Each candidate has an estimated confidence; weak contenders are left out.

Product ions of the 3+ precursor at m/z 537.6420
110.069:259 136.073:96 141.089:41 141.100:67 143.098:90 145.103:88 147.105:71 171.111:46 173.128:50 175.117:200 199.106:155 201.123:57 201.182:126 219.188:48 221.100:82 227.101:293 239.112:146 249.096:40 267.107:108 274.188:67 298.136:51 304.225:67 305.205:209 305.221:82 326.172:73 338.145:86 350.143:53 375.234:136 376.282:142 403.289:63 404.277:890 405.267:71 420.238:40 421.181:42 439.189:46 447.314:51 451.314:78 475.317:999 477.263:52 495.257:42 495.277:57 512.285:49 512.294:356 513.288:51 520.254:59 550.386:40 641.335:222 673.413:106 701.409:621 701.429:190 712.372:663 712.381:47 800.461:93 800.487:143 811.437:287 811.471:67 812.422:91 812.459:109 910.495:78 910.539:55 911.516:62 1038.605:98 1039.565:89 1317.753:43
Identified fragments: 110.07 is Imm-H, 171.11 is internal VA, 173.13 is internal TV-28, 175.12 is y1, 199.11 is internal PE-28, 201.12 is internal TV, 227.10 is internal PE, 239.11 is internal HT, 249.10 is internal EH-18, 267.11 is internal EH, 274.19 is y2, 326.17 is internal PEV, 338.15 is internal AEH, 375.23 is y3, 376.28 is a1, 404.28 is b1, 439.19 is internal AEHT, 475.32 is b2, 495.28 is y4-17, 512.29 is y4, 641.34 is y5, 673.41 is a4, 701.41 is b4, 712.37 is y6, 800.49 is b5, 811.44 is y7, 910.50 is y8, 1039.57 is y9
Possible peptides: {"[iTRAQ8plex]-VAPEVVAEHTVR": "99%"}
Mods: an iTRAQ 8-plex tag on the N-terminus
Molecular formula: C64[13C]7H119N20[15N]O21
Monoisotopic mass: 1609.9095 Da
Precursor error: -3.3 ppm
Explained intensity: 71%
Measured neutral mass: 1609.904 Da

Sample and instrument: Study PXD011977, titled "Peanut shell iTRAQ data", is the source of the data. Sample origin: Arachis hypogaea. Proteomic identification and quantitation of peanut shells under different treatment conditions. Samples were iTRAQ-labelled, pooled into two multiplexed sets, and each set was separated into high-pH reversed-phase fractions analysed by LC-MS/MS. Recorded for this sample: run type: fraction series; material: shell; extract: high-pH reversed-phase peptide fraction; itraq channels: mixed treatment conditions. The peptides result from digestion with trypsin. Data acquired on TripleTOF 5600.